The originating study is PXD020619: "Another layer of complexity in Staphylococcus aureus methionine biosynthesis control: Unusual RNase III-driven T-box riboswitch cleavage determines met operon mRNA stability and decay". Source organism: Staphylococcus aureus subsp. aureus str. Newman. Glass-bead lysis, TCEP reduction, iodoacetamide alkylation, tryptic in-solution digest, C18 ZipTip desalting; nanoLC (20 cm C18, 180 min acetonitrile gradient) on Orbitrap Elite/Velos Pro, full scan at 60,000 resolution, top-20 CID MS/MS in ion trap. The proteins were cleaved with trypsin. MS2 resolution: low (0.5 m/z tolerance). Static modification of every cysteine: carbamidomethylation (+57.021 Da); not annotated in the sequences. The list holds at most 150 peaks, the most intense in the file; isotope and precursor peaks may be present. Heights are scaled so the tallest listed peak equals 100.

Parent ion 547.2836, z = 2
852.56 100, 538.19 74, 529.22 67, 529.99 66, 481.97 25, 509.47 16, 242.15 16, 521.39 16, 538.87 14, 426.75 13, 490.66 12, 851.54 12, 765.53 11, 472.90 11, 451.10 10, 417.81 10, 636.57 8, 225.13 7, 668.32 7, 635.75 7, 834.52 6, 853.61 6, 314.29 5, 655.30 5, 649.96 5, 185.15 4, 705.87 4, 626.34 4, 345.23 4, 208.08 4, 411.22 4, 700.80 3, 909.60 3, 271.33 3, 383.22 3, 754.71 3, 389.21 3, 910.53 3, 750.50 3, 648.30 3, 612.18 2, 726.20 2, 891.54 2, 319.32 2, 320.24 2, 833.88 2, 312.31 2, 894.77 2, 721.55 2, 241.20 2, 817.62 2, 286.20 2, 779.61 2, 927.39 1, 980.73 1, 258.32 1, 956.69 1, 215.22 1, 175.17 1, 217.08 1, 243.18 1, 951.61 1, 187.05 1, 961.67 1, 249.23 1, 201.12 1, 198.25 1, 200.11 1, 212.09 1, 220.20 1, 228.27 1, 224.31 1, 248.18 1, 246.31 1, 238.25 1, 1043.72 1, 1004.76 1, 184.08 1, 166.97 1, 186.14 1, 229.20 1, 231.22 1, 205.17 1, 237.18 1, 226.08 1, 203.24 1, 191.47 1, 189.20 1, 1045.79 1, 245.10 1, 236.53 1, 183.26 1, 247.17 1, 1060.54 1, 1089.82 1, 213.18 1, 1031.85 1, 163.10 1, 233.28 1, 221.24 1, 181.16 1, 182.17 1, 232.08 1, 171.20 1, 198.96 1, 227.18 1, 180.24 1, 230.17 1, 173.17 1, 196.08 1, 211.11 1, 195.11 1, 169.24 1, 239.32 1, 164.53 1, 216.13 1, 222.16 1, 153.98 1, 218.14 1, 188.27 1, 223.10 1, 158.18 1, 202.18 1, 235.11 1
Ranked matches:
- LQSEDAK[Label:13C(6)15N(2)]ER[Label:13C(6)15N(4)], high, 99%
Formula: C31[13C]12H74N8[15N]6O18
Error: -0.3 ppm
Backbone bonds with an ion: 7 of 8
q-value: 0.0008
Observed mass: 1092.553 Da
Order not shown by the fragments: A6-K7
Annotated peaks: 185.15 (y1) | 225.13 (b2-NH3) | 242.15 (b2) | 312.31 (b3-NH3) | 314.29 (y2) | 383.22 (y6^2+) | 417.81 (y7-H2O^2+) | 426.75 (y7^2+) | 481.97 (y8-H2O^2+) | 490.66 (y8^2+) | 521.39 (y4) | 538.19 (parent-H2O^2+) | 626.34 (b6-H2O) | 636.57 (y5) | 765.53 (y6) | 834.52 (y7-H2O) | 852.56 (y7) | 853.61 (y7 isotope) | 891.54 (b8-H2O) | 909.60 (b8)